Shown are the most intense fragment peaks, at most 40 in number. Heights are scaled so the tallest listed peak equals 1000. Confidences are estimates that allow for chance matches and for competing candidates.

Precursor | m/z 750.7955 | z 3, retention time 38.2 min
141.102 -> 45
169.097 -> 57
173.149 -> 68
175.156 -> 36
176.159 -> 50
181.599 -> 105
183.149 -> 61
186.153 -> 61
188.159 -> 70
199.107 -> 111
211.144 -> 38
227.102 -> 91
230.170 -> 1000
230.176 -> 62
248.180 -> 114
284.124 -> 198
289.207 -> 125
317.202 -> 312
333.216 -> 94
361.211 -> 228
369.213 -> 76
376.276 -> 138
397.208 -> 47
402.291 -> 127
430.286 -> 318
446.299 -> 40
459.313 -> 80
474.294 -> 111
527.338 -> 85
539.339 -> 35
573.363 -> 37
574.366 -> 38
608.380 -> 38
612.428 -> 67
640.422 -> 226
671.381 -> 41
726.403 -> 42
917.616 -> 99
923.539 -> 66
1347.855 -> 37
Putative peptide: (tmt)-SLPLPEGLPAEPSK(tmt)K(tmt)
How sure: very strong, 99%
Other contenders: none
Modified residues: a TMT 6/10/11-plex tag on the N-terminus, a TMT 6/10/11-plex tag on K14 and a TMT 6/10/11-plex tag on K15
Molecular formula: C95[13C]12H179N20[15N]3O28
Theoretical neutral mass: 2249.3604 Da
Mass error: +1.9 ppm
Explained intensity: 62%
Cleavages seen: 7 of 14
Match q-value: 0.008
Precursor neutral mass: 2249.365 Da
What each peak is:
| m/z | ion |
|---|---|
| 230.170 | intact tag |
| 284.124 | PEG internal |
| 289.207 | a1 |
| 317.202 | b1 |
| 376.276 | y1 |
| 397.208 | LPEG internal |
| 402.291 | a2 |
| 430.286 | b2 |
| 459.313 | y4^2 |
| 527.338 | b3 |
| 612.428 | a4 |
| 640.422 | b4 |
| 917.616 | y4 |
| 923.539 | b7 |

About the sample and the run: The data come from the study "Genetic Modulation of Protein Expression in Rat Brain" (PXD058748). Origin (species): Rattus norvegicus. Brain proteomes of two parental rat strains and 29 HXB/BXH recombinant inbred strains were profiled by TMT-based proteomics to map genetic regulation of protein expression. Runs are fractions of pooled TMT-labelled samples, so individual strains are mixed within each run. The sample: material: whole brain. Peptides were produced with trypsin as the protease. Acquisition details: instrument Orbitrap Fusion, fragmentation HCD.